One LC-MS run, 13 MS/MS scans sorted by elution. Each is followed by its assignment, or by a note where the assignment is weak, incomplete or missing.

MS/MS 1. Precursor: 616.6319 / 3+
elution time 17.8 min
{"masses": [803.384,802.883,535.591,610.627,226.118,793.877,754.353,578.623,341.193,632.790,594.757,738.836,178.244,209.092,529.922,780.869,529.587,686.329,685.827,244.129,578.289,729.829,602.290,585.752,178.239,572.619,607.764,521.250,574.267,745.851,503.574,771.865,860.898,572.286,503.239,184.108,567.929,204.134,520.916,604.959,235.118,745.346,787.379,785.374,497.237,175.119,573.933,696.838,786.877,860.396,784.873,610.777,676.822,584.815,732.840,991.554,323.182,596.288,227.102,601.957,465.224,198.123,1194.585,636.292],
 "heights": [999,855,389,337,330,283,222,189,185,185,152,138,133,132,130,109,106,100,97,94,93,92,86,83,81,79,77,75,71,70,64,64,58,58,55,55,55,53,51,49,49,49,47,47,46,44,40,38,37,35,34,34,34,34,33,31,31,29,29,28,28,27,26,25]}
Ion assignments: 204.134: y2; 341.193: y3; 636.292: y12²⁺; 685.827: y13²⁺; 503.239: y14³⁺; 802.883: y15²⁺; 535.591: y15³⁺; 578.289: y16³⁺; 244.129: b2; 754.353: b14²⁺; 323.182: y3-H2O; 676.822: y13-H2O²⁺; 793.877: y15-H2O²⁺; 226.118: b2-H2O; 227.102: b2-NH3; 745.346: b14-H2O²⁺; 610.627: prec-H2O³⁺; 503.574: y14³⁺ M+1; 578.623: y16³⁺ M+1; 686.329: y13²⁺ M+1; 745.851: b14-H2O²⁺ M+1; 803.384: y15²⁺ M+1
What it could be:
1) DKPHVNVGTIGHVDHGK plus a calcium ion in place of two protons (+37.947 Da), site not determined	40%

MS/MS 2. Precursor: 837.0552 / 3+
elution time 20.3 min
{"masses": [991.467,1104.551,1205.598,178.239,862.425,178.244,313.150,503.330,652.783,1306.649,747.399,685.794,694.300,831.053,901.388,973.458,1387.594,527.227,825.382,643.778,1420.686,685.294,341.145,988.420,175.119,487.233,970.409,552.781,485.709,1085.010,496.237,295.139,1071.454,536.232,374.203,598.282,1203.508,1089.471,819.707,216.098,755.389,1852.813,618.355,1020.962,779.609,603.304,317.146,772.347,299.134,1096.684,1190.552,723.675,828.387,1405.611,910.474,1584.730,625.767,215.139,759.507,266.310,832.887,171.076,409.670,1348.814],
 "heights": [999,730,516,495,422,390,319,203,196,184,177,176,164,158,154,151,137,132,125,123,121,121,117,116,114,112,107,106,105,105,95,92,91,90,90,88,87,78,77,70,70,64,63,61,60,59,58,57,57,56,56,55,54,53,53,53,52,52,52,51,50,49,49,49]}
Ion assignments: 175.119: y1; 503.330: y4; 618.355: y5; 747.399: y6; 374.203: y6²⁺; 862.425: y7; 991.467: y8; 496.237: y8²⁺; 1104.551: y9; 552.781: y9²⁺; 1205.598: y10; 603.304: y10²⁺; 1306.649: y11; 1420.686: y12; 1020.962: y18²⁺; 1085.010: y19²⁺; 341.145: b4; 598.282: b6; 772.347: b8; 901.388: b9; 988.420: b10; 1089.471: b11; 1203.508: b12; 652.783: b13²⁺; 1405.611: b14; 973.458: y8-H2O; 487.233: y8-H2O²⁺; 970.409: b10-H2O; 485.709: b10-H2O²⁺; 1071.454: b11-H2O; 536.232: b11-H2O²⁺; 643.778: b13-H2O²⁺; 1387.594: b14-H2O; 694.300: b14-H2O²⁺; 313.150: a4; 831.053: prec-H2O³⁺; 215.139: int TI; 216.098: int TN; 299.134: int TNT-H2O; 317.146: int TNT
What it could be:
1) SD(-h2o)GVKESSESTNTTIEDEDTKVR	65%
2) S(-h2o)DGVKESSESTNTTIEDEDTKVR	20%

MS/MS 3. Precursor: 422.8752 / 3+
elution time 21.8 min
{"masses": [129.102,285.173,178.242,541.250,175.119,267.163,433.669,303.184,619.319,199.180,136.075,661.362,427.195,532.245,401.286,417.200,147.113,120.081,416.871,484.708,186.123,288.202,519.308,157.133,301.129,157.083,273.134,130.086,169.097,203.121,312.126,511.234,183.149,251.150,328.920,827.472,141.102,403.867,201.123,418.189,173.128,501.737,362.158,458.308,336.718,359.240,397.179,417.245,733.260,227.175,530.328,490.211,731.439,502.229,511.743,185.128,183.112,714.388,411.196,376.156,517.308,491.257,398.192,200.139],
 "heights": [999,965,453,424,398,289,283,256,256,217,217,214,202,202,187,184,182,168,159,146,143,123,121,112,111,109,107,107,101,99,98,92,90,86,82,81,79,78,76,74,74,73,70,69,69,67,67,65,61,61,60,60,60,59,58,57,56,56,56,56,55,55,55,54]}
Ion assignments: 175.119: y1; 288.202: y2; 401.286: y3; 484.708: y8²⁺; 541.250: y9²⁺; 403.867: y10³⁺; 186.123: b2; 312.126: b6²⁺; 376.156: b7²⁺; 433.669: b8²⁺; 490.211: b9²⁺; 532.245: y9-H2O²⁺; 169.097: b2-NH3; 141.102: b3-H2O²⁺; 416.871: prec-H2O³⁺; 417.200: prec-NH3³⁺
What it could be:
1) GKLDGNQDLIR + a calcium ion in place of two protons (+37.947 Da) (site open)	90%

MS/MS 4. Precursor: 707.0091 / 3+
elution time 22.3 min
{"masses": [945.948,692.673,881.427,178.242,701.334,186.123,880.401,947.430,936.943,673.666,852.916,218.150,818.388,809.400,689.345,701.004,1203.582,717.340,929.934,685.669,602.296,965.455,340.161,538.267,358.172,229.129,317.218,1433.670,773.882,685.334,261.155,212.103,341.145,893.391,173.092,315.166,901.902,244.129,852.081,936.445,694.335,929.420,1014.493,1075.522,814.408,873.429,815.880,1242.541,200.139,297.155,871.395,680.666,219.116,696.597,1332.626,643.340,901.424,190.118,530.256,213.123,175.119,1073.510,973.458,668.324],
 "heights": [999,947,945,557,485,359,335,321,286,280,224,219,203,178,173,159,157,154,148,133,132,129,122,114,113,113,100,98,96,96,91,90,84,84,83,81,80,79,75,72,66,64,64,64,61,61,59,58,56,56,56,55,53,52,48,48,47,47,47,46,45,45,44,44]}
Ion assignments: 218.150: y2; 317.218: y3; 689.345: y7; 818.388: y8; 947.430: y9; 1075.522: y10; 538.267: y10²⁺; 1203.582: y12; 602.296: y12²⁺; 1332.626: y13; 1433.670: y14; 717.340: y14²⁺; 773.882: y15²⁺; 809.400: y16²⁺; 852.916: y17²⁺; 881.427: y18²⁺; 945.948: y19²⁺; 673.666: y20³⁺; 229.129: b2; 358.172: b3; 973.458: b10; 901.902: b18²⁺; 200.139: y2-H2O; 929.420: y9-H2O; 936.943: y19-H2O²⁺; 212.103: b2-NH3; 340.161: b3-H2O; 341.145: b3-NH3; 893.391: b18-NH3²⁺; 701.004: prec-H2O³⁺; 701.334: prec-NH3³⁺; 297.155: int KEG-H2O; 315.166: int KEG
What it could be:
1) (carb)-GKEGSALTEGAKEEGGEEVAK	50%
2) GK(carb)EGSALTEGAKEEGGEEVAK	35%

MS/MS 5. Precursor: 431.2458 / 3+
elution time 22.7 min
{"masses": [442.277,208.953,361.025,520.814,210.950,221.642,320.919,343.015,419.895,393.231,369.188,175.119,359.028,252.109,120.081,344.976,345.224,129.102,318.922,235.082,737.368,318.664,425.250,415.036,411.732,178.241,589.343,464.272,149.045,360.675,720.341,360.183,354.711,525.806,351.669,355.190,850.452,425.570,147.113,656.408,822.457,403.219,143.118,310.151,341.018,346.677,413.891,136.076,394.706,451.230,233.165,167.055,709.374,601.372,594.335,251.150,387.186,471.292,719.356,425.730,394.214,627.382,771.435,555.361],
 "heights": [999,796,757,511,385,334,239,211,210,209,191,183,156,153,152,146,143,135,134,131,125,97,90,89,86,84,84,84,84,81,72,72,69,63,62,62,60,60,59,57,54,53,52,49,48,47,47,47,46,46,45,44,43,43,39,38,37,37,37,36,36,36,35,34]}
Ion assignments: 175.119: y1; 345.224: y3; 442.277: y4; 221.642: y4²⁺; 555.361: y5; 656.408: y6; 771.435: y7; 464.272: y8²⁺; 520.814: y9²⁺; 589.343: y10²⁺; 393.231: y10³⁺; 252.109: b2; 318.664: b5²⁺; 737.368: b6; 369.188: b6²⁺; 850.452: b7; 425.730: b7²⁺; 235.082: b2-NH3; 310.151: b5-NH3²⁺; 719.356: b6-H2O; 720.341: b6-NH3; 360.183: b6-H2O²⁺; 360.675: b6-NH3²⁺; 709.374: a6; 822.457: a7; 425.570: prec-NH3³⁺; 251.150: int HI
What it could be:
1) NHIRDTLPGLR	99%

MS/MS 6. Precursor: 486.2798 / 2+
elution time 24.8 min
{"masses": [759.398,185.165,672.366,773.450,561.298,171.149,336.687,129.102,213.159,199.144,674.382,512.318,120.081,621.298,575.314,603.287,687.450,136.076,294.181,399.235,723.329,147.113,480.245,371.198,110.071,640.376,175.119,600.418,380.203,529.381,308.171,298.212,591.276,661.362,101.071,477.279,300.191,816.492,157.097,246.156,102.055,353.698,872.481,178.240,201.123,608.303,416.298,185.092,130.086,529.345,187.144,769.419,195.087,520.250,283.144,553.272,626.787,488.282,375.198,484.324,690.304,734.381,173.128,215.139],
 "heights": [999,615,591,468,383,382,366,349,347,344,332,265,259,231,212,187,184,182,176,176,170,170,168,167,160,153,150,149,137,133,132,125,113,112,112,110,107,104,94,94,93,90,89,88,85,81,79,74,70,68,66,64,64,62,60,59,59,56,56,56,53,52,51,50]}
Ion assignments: 175.119: y1; 246.156: y2; 375.198: y3; 488.282: y4; 575.314: y5; 672.366: y6; 336.687: y6²⁺; 759.398: y7; 380.203: y7²⁺; 872.481: y8; 213.159: b2; 300.191: b3; 371.198: y7-H2O²⁺; 185.165: a2; 477.279: prec-H2O²⁺; 102.055: E immonium
What it could be:
1) VLSPSLEAR	99%

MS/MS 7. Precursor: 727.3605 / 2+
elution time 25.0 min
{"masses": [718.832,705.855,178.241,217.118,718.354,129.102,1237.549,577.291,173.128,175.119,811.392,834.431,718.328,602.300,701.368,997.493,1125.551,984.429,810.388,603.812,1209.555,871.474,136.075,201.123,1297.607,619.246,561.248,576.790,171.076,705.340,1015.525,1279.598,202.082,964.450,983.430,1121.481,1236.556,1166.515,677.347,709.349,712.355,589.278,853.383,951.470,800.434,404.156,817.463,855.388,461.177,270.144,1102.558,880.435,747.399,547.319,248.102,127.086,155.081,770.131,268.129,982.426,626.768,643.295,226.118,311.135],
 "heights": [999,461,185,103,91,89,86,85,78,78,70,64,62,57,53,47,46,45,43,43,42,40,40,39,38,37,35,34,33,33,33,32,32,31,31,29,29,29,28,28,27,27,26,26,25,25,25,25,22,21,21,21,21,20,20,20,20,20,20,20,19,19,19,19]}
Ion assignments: 175.119: y1; 817.463: y8; 603.812: y13²⁺; 677.347: y14²⁺; 248.102: b2; 1279.598: b14; 602.300: y6-NH3; 701.368: y7-NH3; 800.434: y8-NH3; 871.474: y9-NH3; 1015.525: y11-NH3; 1102.558: y12-NH3; 404.156: b4-H2O; 461.177: b5-H2O; 619.246: b7-H2O; 718.354: prec-H2O²⁺
What it could be:
1) (carb)-GFSSGSAVVSGGSRR	40%

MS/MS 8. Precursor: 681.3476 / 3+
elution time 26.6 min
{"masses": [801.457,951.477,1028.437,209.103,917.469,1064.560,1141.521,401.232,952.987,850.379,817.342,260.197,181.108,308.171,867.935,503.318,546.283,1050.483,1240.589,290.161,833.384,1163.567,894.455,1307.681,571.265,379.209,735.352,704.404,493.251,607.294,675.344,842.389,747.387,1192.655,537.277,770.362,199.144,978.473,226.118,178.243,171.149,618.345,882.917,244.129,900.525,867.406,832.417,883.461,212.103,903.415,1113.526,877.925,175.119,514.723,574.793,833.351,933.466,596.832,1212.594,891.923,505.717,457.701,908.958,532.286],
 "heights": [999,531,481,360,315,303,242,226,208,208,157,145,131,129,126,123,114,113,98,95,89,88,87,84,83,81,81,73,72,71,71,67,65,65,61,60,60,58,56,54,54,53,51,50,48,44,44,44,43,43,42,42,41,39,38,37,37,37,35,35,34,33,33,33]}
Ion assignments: 260.197: y2; 503.318: y5; 618.345: y6; 747.387: y7; 894.455: y8; 951.477: y9; 1064.560: y10; 1192.655: y11; 596.832: y11²⁺; 1307.681: y12; 832.417: y15²⁺; 867.935: y16²⁺; 917.469: y17²⁺; 952.987: y18²⁺; 209.103: b2; 308.171: b3; 379.209: b4; 493.251: b5; 607.294: b6; 735.352: b7; 850.379: b8; 978.473: b9; 546.283: b10²⁺; 574.793: b11²⁺; 770.362: b14²⁺; 842.389: b16²⁺; 891.923: b17²⁺; 933.466: y9-H2O; 908.958: y17-NH3²⁺; 290.161: b3-H2O; 833.351: b8-NH3; 537.277: b10-H2O²⁺; 833.384: b16-H2O²⁺; 882.917: b17-H2O²⁺; 181.108: a2; 675.344: prec-H2O³⁺; 244.129: int DK
What it could be:
1) HAVANNQDKLGFEDGSVLK	99%

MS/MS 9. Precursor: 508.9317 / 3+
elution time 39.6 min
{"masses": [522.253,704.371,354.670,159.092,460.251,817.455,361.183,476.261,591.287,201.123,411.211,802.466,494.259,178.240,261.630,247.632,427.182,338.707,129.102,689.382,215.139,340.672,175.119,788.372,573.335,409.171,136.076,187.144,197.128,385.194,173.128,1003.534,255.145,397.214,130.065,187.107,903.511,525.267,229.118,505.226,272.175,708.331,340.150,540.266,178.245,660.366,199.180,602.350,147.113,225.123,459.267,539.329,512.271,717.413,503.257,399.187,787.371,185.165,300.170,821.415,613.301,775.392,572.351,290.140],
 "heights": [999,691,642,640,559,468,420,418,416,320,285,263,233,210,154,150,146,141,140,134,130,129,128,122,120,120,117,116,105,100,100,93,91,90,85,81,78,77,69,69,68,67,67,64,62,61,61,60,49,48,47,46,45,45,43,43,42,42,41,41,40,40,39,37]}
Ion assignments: 175.119: y1; 476.261: y4; 591.287: y5; 704.371: y6; 817.455: y7; 1003.534: y8; 385.194: b3; 522.253: b4; 261.630: b4²⁺; 708.331: b5; 354.670: b5²⁺; 821.415: b6; 411.211: b6²⁺; 525.267: b8²⁺; 255.145: y2-NH3; 505.226: b4-NH3; 494.259: a4; 503.257: prec-NH3³⁺; 201.123: int LD-CO; 229.118: int LD; 272.175: int WL-CO; 300.170: int WL; 159.092: W immonium
What it could be:
1) (carb)-RGQHWLLDGFPR	70%

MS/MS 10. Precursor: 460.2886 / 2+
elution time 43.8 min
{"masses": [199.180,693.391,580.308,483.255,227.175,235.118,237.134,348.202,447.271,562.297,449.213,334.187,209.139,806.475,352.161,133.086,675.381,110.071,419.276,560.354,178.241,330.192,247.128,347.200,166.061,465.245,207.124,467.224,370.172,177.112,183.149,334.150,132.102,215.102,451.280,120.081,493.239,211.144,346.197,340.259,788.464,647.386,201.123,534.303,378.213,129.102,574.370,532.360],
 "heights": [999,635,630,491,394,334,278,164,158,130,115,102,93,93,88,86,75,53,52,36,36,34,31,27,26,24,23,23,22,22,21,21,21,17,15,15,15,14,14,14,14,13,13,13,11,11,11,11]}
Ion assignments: 132.102: y1; 247.128: y2; 346.197: y3; 483.255: y4; 580.308: y5; 693.391: y6; 347.200: y6²⁺; 806.475: y7; 227.175: b2; 340.259: b3; 574.370: b5; 788.464: b7; 465.245: y4-H2O; 562.297: y5-H2O; 675.381: y6-H2O; 199.180: a2; 451.280: prec-H2O²⁺; 183.149: int LP-CO; 207.124: int PH-CO; 209.139: int HV-CO; 211.144: int LP; 215.102: int VD; 235.118: int PH; 237.134: int HV; 334.187: int PHV; 348.202: int LPH; 352.161: int HVD; 447.271: int LPHV; 449.213: int PHVD; 110.071: H immonium
What it could be:
1) LILPHVDI	90%

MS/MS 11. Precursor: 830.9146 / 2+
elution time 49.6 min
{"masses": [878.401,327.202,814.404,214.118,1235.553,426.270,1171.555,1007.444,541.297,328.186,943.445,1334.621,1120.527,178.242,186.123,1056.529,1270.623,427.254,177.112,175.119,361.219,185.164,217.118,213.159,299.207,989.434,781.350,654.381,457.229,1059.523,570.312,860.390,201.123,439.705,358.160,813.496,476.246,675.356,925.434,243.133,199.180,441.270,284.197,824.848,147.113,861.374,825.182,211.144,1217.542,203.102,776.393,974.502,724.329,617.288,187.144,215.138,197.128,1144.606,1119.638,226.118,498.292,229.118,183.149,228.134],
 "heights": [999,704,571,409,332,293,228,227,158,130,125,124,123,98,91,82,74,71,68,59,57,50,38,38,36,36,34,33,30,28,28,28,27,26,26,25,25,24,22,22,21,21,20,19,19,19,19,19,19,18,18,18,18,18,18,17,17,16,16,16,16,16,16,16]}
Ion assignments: 175.119: y1; 361.219: y3; 476.246: y4; 724.329: y6; 781.350: y7; 878.401: y8; 439.705: y8²⁺; 1007.444: y9; 1120.527: y10; 1235.553: y11; 1334.621: y12; 214.118: b2; 327.202: b3; 426.270: b4; 541.297: b5; 654.381: b6; 814.404: y8-CH4SO; 860.390: y8-H2O; 861.374: y8-NH3; 943.445: y9-CH4SO; 989.434: y9-H2O; 1056.529: y10-CH4SO; 1171.555: y11-CH4SO; 1217.542: y11-H2O; 1270.623: y12-CH4SO; 186.123: a2; 299.207: a3; 185.164: int VL-CO; 201.123: int DL-CO; 213.159: int VL; 215.138: int LE-CO; 229.118: int DL; 243.133: int LE; 328.186: int LVD; 358.160: int DLE; 427.254: int VLVD; 441.270: int LVDL; 457.229: int VDLE
What it could be:
1) (carb)-AVLVDLEPGTM(ox)DSVR	90%

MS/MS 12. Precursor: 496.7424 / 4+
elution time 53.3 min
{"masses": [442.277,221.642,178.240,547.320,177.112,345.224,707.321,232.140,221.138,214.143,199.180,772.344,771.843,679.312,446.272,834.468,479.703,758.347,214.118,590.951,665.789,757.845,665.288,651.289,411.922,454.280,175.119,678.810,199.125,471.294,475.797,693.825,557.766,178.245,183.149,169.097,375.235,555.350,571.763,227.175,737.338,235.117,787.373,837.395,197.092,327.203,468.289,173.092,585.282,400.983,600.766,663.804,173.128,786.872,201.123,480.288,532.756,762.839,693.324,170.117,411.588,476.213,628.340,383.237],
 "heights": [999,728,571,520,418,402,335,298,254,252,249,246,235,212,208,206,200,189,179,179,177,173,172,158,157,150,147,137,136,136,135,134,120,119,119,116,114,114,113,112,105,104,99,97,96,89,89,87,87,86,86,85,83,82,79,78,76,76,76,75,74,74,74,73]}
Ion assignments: no assignments
What it could be: unidentified

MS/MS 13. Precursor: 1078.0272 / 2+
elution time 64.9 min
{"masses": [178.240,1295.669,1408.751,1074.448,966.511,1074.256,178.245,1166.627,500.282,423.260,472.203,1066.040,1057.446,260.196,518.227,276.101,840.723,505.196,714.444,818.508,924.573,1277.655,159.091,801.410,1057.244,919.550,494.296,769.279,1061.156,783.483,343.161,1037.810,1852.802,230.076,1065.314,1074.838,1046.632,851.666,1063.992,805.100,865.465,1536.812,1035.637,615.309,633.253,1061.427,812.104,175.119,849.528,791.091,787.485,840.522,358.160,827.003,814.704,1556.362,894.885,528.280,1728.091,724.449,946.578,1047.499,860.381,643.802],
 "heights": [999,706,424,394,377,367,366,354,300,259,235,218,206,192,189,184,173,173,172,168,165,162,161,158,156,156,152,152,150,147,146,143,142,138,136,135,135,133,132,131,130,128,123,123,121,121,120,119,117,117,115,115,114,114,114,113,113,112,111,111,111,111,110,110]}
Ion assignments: 260.196: y2; 423.260: y3; 494.296: y4; 865.465: y7; 966.511: y8; 1166.627: y10; 1295.669: y11; 1408.751: y12; 1536.812: y13; 230.076: b2; 343.161: b3; 472.203: b4; 860.381: b7; 1277.655: y11-H2O; 358.160: int DLE; 505.196: int DLEM(ox); 518.227: int LEM(ox)Q
What it could be:
1) (carb)-ADLEM(ox)QIESLTEELAYLK	80%

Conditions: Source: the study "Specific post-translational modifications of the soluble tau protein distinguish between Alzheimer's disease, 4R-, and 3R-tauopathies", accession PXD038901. Biological source: Homo sapiens. The study asks whether post-translational modifications of soluble and aggregated tau distinguish Alzheimer's disease, 4R-tauopathies and 3R-tauopathies. Post mortem cortex from Alzheimer's disease, corticobasal degeneration, Pick's disease, frontotemporal lobar degeneration and non-demented control donors was split into sarkosyl-soluble and sarkosyl-insoluble fractions. These were analysed by untargeted and targeted LC-MS/MS. Experimental condition: material: post mortem brain cortex. The proteins underwent trypsin digestion. The measurements used Orbitrap Fusion Lumos as the mass spectrometer and HCD for fragmentation.